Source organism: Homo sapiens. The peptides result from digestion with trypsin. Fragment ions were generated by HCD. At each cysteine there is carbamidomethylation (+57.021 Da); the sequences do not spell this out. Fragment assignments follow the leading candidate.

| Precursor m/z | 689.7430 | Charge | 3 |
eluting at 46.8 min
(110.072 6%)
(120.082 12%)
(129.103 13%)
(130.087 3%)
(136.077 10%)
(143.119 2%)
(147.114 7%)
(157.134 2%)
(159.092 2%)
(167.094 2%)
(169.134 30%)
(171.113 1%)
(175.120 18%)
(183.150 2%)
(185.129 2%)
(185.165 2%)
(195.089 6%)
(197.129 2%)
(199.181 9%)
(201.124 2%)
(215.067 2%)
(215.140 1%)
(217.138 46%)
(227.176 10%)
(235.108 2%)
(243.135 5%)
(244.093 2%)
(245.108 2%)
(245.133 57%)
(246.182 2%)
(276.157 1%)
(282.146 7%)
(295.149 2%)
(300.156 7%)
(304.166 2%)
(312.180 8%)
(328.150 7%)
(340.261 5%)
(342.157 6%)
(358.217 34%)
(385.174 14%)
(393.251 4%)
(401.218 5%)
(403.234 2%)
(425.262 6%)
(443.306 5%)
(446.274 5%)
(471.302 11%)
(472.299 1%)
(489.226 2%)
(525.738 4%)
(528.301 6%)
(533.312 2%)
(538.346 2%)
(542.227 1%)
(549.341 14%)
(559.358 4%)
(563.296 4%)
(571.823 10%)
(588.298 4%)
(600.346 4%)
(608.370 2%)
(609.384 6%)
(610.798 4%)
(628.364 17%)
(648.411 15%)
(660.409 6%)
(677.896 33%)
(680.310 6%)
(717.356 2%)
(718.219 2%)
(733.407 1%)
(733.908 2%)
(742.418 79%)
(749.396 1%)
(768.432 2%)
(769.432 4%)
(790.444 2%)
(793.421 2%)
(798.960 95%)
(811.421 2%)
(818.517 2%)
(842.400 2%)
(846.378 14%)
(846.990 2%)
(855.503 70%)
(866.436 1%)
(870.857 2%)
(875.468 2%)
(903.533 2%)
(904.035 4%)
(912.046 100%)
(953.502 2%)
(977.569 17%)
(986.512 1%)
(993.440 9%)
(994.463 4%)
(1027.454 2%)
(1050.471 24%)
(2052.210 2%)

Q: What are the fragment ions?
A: {"157.134": "internal-LA-CO", "175.120": "y1", "185.129": "internal-LA", "199.181": "internal-LL-CO", "201.124": "internal-IS", "215.140": "internal-LE-CO", "217.138": "a2", "227.176": "internal-LL", "243.135": "internal-LE", "245.133": "b2", "304.166": "y2", "340.261": "internal-LLL", "358.217": "b3", "401.218": "y3", "443.306": "a4", "471.302": "b4", "528.301": "y9^2+", "571.823": "y10^2+", "600.346": "y5", "608.370": "y16^3+", "628.364": "y11^2+", "677.896": "b12^2+", "733.407": "y13-H2O^2+", "733.908": "y13-NH3^2+", "742.418": "y13^2+", "790.444": "y14-NH3^2+", "798.960": "y14^2+", "846.990": "y15-NH3^2+", "855.503": "y15^2+", "903.533": "y16-NH3^2+", "904.035": "y16-NH3^2+ iso1", "912.046": "y16^2+", "977.569": "y17^2+"}

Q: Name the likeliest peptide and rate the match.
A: LMLLLEVISGERLAKPER
Certainty: 0.99
Close rivals: none